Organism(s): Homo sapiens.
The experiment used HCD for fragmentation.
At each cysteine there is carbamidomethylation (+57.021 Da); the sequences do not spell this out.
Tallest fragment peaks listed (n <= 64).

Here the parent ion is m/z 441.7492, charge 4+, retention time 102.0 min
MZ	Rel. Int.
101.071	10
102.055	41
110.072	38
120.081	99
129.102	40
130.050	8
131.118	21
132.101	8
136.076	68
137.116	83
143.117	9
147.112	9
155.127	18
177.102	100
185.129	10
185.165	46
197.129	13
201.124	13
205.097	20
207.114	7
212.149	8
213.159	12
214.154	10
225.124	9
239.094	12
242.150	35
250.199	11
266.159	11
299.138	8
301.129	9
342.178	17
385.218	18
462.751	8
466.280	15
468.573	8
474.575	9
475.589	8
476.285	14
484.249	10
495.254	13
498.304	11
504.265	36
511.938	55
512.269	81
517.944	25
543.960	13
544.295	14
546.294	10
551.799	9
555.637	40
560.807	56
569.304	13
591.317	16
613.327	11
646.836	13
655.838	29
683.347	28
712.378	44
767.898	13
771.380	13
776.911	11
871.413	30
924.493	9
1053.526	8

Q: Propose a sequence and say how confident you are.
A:
1) VLQIEKEGAIHREEL | confident, 99%

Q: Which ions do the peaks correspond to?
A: 101.071 imm Q, 102.055 imm E, 110.072 imm H, 132.101 y(1), 185.165 a(2), 213.159 b(2), 242.150 GAI internal, 342.178 y(5)++, 462.751 y(8)++, 517.944 y(13)+++, 546.294 y(4), 555.637 y(14)+++, 591.317 y(10)++, 646.836 y(11)-H2O++, 655.838 y(11)++, 683.347 y(5), 712.378 y(12)++, 767.898 y(13)-NH3++, 924.493 y(8), 1053.526 y(9)

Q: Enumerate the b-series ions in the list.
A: b2.

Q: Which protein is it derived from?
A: Complement C4-A (C4A, P0C0L4), residues 930 to 944 (shared; other genes: 1).